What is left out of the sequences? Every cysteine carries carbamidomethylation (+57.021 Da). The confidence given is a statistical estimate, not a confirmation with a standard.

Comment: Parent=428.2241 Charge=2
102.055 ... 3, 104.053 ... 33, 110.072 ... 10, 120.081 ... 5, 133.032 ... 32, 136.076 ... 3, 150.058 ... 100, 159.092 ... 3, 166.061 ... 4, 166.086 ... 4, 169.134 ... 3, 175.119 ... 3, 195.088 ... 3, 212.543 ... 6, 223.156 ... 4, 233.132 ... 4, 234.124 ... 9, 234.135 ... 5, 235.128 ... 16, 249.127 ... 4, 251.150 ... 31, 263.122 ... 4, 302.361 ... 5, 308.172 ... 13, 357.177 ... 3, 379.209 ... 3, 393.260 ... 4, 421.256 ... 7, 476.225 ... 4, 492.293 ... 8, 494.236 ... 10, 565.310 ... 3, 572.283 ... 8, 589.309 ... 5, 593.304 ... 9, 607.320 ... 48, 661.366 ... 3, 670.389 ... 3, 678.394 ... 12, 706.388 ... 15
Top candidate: LHGLADVM, 99%
Precursor mass error: +1.9 ppm | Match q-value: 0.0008 | Species: Legionella pneumophila | Observed mass: 854.434 Da | Order taken from the database: L1-H2
Peak labels:
150.058,y1
249.127,y2
251.150,b2
308.172,b3
421.256,b4
492.293,b5
607.320,b6
706.388,b7
589.309,b6-H2O
223.156,a2
393.260,a4
678.394,a7
195.088,int HG
357.177,int GLAD
379.209,int HGLA
104.053,immonium M
110.072,immonium H

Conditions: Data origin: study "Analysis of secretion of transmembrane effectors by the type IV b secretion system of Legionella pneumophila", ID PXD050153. The sample was prepared from Legionella pneumophila. Enzymatic digestion was performed using trypsin. Note that the data were acquired on Q Exactive with HCD fragmentation.